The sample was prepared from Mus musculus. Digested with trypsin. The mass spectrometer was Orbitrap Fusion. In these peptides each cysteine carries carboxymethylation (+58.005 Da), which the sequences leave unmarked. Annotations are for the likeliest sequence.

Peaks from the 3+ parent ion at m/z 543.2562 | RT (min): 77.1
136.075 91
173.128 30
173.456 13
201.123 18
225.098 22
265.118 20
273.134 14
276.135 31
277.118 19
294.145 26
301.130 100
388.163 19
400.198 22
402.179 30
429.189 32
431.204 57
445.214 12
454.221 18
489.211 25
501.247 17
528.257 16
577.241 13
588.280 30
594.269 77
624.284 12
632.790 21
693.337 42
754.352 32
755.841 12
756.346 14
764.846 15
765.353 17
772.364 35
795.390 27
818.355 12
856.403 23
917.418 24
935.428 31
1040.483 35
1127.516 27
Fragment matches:
ion	m/z
y2 +QF	294.145
y3 +H	431.204
y4 +Y	594.269
y5 +V	693.337
y6 +Y	856.403
y8 +PS	1040.483
y9 +S	1127.516
y10²⁺ +H	632.790
y12²⁺ +TY	764.846
b2 +VT	201.123
b4 +YH	501.247
b5 +S	588.280
b7 +PS	772.364
b8 +Y	935.428
y2-H2O	276.135
y2-NH3	277.118
y4-NH3	577.241
y10-NH3²⁺	624.284
y12-H2O²⁺	755.841
b7-H2O	754.352
b8-H2O	917.418
a2	173.128
internal-HS	225.098
internal-TY	265.118
internal-YH-CO	273.134
internal-YH	301.130
internal-YHS	388.163
internal-VYH	400.198
internal-TYH	402.179
internal-YHQ	429.189
internal-TYHS	489.211
internal-VYHQ	528.257
Imm-Y	136.075
y12-H2O²⁺ isotope	756.346
y12²⁺ isotope	765.353
Leading candidate: VTYHSPSYVYHQF (very strong, 99%)
Formula: C78H102N18O21
Precursor error: +0.0 ppm
Cleavages seen: 10 of 12
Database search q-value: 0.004
Neutral mass: 1626.747 Da
Specificity: one end was not made by the enzyme
Order taken from the database: P6-S7, Q12-F13